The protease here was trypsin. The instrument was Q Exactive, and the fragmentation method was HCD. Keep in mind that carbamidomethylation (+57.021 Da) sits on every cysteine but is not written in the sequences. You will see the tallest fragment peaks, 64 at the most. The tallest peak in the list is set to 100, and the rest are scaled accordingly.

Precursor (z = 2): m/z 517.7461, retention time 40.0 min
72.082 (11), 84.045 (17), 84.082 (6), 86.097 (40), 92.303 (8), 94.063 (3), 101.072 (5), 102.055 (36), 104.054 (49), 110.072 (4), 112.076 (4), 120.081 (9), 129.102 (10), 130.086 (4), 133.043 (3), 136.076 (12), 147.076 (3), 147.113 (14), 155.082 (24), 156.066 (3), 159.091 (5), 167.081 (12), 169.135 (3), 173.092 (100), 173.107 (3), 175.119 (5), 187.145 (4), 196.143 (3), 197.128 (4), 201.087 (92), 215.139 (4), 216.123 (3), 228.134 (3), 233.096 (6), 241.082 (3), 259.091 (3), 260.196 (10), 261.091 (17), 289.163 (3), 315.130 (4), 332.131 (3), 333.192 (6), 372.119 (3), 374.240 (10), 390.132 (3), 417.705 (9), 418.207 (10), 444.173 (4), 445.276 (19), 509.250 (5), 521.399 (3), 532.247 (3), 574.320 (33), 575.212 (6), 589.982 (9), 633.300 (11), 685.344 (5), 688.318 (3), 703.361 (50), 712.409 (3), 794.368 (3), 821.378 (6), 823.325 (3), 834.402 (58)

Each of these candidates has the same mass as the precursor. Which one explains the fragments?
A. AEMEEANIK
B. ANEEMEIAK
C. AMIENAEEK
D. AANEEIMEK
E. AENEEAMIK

The answer is AEMEEANIK, option A. Per candidate, the matched b and y ions number 10 for A, 4 for B, 1 for C, 1 for D and 7 for E.

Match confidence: 99%
Peak identities:
- a_2, 173.092
- b_2, 201.087
- y_7, 834.402
- y_6, 703.361
- Imm-M, 104.054
- Imm-L/I, 86.097
- Imm-E, 102.055
- y_5, 574.320
- y_4, 445.276
- int EM, 261.091
- Imm-E-H2O, 84.045
- y_1, 147.113
- y_1-H2O, 129.102
- y_7²⁺+i, 418.207
- y_2, 260.196
- y_3, 374.240
- y_7²⁺, 417.705
- int EM-CO, 233.096
- Imm-K-NH3, 84.082
- y_1-NH3, 130.086
- int EAN, 315.130
- int EEAN, 444.173
- int EME, 390.132
- int EE, 259.091
- int EE-H2O, 241.082
- b_3, 332.131
- int NI, 228.134